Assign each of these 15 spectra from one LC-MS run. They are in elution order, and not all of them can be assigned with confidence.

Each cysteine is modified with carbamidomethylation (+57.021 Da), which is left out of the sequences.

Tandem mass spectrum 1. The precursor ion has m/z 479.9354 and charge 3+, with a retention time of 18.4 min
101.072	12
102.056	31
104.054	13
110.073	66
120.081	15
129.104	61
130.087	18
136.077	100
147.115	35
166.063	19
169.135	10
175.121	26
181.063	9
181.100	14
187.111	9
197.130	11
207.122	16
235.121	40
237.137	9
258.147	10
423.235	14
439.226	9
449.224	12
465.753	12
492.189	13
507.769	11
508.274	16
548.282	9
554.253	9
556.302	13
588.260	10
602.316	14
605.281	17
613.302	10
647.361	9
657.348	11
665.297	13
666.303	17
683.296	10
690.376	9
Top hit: VPVHDVTDASK[+43.0058]VK (40%)
Peak annotations:
110.073	H immonium
129.104	y1-H2O
147.115	y1
130.087	y1-NH3
197.130	b2
169.135	a2
690.376	y6
647.361	b6
548.282	b5

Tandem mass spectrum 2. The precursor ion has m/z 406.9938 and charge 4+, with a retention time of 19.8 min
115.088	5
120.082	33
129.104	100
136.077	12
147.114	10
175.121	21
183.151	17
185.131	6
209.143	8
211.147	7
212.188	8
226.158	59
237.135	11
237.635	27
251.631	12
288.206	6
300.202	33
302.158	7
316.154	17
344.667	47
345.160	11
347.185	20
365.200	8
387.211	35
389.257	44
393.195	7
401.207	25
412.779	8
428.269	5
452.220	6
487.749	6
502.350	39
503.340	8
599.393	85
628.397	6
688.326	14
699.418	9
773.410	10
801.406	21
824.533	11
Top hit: HVQHEGLPKPLTLR (99%)
Peak annotations:
599.393	y5
226.158	int PK
344.667	b6++
389.257	y3
502.350	y4
300.202	y5++
401.207	b7++
175.121	y1
801.406	b7
347.185	b3-H2O
183.151	int LP-CO
316.154	b5++
688.326	b6
251.631	b4++
824.533	y7
237.135	b2
773.410	a7
365.200	b3
209.143	a2
412.779	y7++
211.147	int LP
288.206	y2

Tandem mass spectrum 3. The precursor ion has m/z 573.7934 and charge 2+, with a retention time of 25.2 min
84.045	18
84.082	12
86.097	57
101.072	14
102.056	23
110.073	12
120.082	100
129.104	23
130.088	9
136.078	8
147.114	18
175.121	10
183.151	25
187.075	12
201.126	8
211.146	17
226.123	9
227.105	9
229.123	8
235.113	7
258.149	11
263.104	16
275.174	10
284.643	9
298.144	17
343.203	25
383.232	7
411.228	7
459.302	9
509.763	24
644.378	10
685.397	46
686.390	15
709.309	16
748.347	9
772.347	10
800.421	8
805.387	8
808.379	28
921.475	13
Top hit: GAPLVCCEIK (99%)
Peak annotations:
86.097	L/I immonium
808.379	y6
509.763	y8++
102.056	E immonium
129.104	y1-H2O
84.045	E-H2O immonium
147.114	y1
709.309	y5
101.072	a2
84.082	K-NH3 immonium
226.123	b3
130.088	y1-NH3

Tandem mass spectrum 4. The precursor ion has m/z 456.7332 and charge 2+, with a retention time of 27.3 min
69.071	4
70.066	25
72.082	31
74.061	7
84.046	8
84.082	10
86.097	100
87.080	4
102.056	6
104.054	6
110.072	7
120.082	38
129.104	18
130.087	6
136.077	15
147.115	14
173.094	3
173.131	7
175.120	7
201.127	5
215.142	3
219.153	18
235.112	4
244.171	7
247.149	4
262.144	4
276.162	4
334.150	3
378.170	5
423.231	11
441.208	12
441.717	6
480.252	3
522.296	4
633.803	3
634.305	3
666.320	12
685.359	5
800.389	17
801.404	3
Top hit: FVADFADK (70%)
Peak annotations:
120.082	F immonium
72.082	V immonium
129.104	y1-H2O
219.153	a2
147.115	y1
666.320	y6
84.082	K-NH3 immonium
130.087	y1-NH3
262.144	y2
247.149	b2
480.252	y4

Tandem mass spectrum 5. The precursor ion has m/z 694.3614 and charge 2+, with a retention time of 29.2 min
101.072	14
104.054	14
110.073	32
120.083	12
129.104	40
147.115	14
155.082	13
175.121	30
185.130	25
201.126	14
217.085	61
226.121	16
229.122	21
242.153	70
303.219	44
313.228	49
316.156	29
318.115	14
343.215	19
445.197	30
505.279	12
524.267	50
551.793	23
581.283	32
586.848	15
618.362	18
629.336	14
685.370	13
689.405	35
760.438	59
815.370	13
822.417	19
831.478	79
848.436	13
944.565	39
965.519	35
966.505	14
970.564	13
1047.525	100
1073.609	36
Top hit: NPSQIYNIDPAR (45%)
Peak annotations:
175.121	y1
343.215	y3
101.072	Q immonium
848.436	y7
685.370	y6

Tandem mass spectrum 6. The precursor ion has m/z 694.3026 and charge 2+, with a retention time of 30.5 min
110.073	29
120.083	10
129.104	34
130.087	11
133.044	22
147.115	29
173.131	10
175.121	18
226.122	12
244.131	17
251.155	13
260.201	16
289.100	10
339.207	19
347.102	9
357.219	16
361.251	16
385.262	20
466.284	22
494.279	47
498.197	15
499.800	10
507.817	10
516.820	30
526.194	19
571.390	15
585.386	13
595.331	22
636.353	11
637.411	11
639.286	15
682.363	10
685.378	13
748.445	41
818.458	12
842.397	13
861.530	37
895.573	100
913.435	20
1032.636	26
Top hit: DACQACSPGFFK (99%)
Peak annotations:
129.104	y1-H2O
147.115	y1
133.044	C(cam) immonium
595.331	y5
913.435	y8
842.397	y7
130.087	y1-NH3
682.363	y6
120.083	F immonium
347.102	b3

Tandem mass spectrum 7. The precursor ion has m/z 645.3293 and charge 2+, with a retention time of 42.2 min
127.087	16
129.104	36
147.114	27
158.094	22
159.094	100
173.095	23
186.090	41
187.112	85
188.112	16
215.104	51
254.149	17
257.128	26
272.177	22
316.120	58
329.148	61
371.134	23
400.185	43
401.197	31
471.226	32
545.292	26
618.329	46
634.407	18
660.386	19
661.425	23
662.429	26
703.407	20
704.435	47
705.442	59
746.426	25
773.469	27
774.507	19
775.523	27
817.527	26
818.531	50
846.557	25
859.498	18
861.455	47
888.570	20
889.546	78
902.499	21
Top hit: AEDIDKGEVSAR (70%)
Peak annotations:
861.455	y8
618.329	y6
746.426	y7
173.095	a2
158.094	y1-NH3

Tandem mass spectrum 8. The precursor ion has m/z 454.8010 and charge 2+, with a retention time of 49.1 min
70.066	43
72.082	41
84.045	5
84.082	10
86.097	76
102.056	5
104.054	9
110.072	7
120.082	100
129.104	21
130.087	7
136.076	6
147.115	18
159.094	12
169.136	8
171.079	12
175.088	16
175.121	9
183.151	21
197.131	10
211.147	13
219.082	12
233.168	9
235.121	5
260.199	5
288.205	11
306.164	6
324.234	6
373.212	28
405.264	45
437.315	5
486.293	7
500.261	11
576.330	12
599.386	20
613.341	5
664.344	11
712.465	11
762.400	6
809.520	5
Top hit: VPILLPEK (99%)
Peak annotations:
86.097	L/I immonium
405.264	y7++
70.066	P immonium
72.082	V immonium
373.212	y3
129.104	y1-H2O
183.151	int PI-CO
599.386	y5
147.115	y1
211.147	int PI
712.465	y6
84.082	K-NH3 immonium
197.131	b2
169.136	a2
486.293	y4
130.087	y1-NH3
324.234	int PIL
84.045	E-H2O immonium
437.315	int PILL
809.520	y7
102.056	E immonium

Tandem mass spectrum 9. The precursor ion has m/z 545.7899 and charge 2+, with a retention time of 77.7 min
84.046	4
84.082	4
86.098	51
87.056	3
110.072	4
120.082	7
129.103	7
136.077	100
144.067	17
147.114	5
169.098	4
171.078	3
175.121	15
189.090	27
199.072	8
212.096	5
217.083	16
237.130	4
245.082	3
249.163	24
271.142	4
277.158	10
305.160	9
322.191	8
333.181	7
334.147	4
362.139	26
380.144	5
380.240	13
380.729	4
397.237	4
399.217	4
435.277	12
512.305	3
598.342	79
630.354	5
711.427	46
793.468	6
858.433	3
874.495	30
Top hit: DTYIYIFR (99%)
Peak annotations:
136.077	Y immonium
598.342	y4
86.098	L/I immonium
711.427	y5
874.495	y6
189.090	a2
362.139	b3-H2O
249.163	int YI-CO
217.083	b2
175.121	y1
435.277	y3
277.158	int YI
322.191	y2
199.072	b2-H2O
120.082	F immonium

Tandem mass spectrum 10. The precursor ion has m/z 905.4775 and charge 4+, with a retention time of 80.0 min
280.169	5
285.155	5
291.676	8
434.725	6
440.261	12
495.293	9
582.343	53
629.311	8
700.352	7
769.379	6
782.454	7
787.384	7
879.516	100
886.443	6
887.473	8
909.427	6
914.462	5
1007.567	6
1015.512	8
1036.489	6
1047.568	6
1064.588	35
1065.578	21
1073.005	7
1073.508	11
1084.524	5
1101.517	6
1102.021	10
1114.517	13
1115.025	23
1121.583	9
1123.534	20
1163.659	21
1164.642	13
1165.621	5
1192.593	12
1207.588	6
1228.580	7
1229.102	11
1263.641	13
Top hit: HTFSGVASVESSSGEAFHVGK[+43.0058]TPIVGQPSIPGGPVR (35%)
Peak annotations:
879.516	y9
582.343	y6
1064.588	y11
1115.025	b22-NH3++
1163.659	y12
1123.534	b22++
1114.517	b22-H2O++
440.261	y9++
1073.508	b21++ isotope
495.293	int PIVGQ
291.676	y6++
629.311	b6
782.454	y8
787.384	b8
1073.005	b21++
700.352	b7
1228.580	b24++
769.379	b8-H2O
1007.567	y10
1047.568	y11-NH3
886.443	b9
909.427	b18++
434.725	b9-H2O++
1084.524	b11-H2O

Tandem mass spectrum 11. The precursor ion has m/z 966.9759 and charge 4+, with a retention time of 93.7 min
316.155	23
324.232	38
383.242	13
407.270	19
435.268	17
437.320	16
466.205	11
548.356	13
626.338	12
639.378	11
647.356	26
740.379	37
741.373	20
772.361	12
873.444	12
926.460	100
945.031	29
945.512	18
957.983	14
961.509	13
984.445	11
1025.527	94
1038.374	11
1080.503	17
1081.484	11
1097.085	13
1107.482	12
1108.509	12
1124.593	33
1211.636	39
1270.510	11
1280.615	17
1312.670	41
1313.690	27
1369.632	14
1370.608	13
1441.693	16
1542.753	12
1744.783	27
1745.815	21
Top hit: SVEPLLIYPTHYTGDDGYVSDTETSVVWNNEHVK (90%)
Peak annotations:
926.460	y7
1025.527	y8
1312.670	y11
1211.636	y10
324.232	int PLL
740.379	y6
1124.593	y9
1744.783	y15
316.155	b3
437.320	int PLLI
1441.693	y12
383.242	y3
626.338	y5
1542.753	y13
639.378	b6
1081.484	y19-NH3++

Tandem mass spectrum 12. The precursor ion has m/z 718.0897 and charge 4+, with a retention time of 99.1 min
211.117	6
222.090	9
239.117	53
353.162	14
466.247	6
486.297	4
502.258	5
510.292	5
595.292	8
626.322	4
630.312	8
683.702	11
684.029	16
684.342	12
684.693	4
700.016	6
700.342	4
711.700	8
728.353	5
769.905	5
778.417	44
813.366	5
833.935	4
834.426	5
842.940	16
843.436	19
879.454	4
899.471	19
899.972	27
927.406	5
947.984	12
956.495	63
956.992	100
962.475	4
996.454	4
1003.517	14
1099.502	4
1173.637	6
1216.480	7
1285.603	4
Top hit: ANEFHDVNCEVVAVSVDSHFSHLAW (90%)
Peak annotations:
595.292	y5-H2O
1216.480	b10
728.353	y13++
813.366	b7
927.406	b8
1285.603	y11
1099.502	y9

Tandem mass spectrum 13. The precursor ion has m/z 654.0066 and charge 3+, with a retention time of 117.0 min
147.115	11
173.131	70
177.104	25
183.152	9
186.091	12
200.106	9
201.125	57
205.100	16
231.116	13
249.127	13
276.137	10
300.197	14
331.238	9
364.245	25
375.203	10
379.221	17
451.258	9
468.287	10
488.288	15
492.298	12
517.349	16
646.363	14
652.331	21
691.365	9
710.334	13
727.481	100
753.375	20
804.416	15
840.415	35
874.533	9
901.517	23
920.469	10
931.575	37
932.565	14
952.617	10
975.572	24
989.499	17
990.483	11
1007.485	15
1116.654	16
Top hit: GVDGPHFPLSLSTCLFGR (90%)
Peak annotations:
840.415	y7
652.331	y5
753.375	y6
989.499	b10-H2O
1007.485	b10
710.334	b7
492.298	y4
920.469	b9

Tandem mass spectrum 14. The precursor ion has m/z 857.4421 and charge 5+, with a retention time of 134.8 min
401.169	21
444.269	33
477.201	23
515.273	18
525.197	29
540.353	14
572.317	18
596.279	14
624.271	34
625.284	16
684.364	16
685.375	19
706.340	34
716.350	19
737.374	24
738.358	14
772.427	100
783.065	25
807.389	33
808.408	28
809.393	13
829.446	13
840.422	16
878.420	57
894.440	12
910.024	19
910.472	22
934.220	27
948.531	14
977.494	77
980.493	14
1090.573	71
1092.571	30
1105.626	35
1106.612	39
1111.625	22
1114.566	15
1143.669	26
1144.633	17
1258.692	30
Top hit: LDLTLEIQTVGEQEN[+0.9840]GDEAPGVWMIPTSDPAANLHPAKPK (50%)
Peak annotations:
772.427	y15++
1258.692	y12
1143.669	y11
685.375	b6
515.273	y15+++
540.353	y5

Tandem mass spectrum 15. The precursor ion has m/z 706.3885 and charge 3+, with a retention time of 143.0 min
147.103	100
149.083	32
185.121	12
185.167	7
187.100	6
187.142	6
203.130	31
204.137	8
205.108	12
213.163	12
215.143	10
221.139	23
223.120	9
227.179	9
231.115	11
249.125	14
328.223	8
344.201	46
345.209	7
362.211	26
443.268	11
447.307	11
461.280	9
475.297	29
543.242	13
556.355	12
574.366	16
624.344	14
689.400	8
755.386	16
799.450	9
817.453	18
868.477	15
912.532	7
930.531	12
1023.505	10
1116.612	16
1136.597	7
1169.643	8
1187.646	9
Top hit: TLLEGPDPAELLLMGSYLGK (90%)
Peak annotations:
755.386	y7
868.477	y8
624.344	y6
215.143	b2
1023.505	b10
204.137	y2
1136.597	b11

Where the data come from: The sample analysed here came from Homo sapiens. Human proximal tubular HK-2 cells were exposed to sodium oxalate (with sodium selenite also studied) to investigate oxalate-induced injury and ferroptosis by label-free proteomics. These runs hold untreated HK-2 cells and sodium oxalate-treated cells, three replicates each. Urea lysis, FASP trypsin digestion; nanoLC (EASY nLC 1200, 30 cm C18, 150 min gradient) on Q Exactive HF-X, data-dependent acquisition, HCD top 60. The sample: strain: HK-2; material: cells; treatment: sodium oxalate. Proteolytic enzyme: trypsin. The fragments were produced by HCD.